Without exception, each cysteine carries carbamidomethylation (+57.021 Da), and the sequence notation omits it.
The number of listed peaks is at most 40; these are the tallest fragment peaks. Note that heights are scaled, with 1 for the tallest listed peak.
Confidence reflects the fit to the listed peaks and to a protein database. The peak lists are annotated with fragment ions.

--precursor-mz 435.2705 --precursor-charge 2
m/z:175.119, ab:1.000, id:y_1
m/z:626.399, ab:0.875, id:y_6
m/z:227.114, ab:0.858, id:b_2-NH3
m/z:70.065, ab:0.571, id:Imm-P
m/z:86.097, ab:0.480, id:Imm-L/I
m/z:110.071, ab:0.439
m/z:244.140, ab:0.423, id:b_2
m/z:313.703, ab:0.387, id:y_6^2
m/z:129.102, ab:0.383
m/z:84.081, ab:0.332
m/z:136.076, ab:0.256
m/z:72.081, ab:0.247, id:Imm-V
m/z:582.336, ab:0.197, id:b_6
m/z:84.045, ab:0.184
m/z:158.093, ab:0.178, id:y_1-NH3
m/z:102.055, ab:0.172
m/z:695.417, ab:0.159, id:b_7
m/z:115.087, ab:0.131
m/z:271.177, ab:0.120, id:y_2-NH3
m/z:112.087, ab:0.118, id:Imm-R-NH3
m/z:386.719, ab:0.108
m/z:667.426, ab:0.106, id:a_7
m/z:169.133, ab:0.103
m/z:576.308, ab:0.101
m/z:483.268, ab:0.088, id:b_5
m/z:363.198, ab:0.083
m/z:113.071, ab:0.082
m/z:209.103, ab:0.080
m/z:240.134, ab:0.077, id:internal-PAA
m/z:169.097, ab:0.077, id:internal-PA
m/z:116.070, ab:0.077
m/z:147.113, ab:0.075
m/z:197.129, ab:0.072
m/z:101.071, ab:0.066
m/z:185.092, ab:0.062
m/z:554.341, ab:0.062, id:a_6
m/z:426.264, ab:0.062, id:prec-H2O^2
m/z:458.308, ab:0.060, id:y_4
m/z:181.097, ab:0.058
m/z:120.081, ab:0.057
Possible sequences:
- SRPAAVLR - very high
Modifications: none | Formula: C37H68N14O10 | Calculated mass: 868.5243 Da | Precursor mass error: +2.5 ppm | Bonds covered: 5 of 7 | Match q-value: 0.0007 | Organism: Mus musculus | Observed mass: 868.526 Da | Order not fixed by the main ion series: S1-R2, P3-A4

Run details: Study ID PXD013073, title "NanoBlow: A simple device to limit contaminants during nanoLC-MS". The biological material was derived from Mus musculus. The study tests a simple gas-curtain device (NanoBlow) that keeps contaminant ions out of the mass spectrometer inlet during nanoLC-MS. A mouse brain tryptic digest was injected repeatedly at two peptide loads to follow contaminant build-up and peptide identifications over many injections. Recorded for this sample: material: brain tryptic digest; dose: 500 ng peptide injected. The sample was digested using trypsin. MS2 spectra: HCD, acquired on Q Exactive.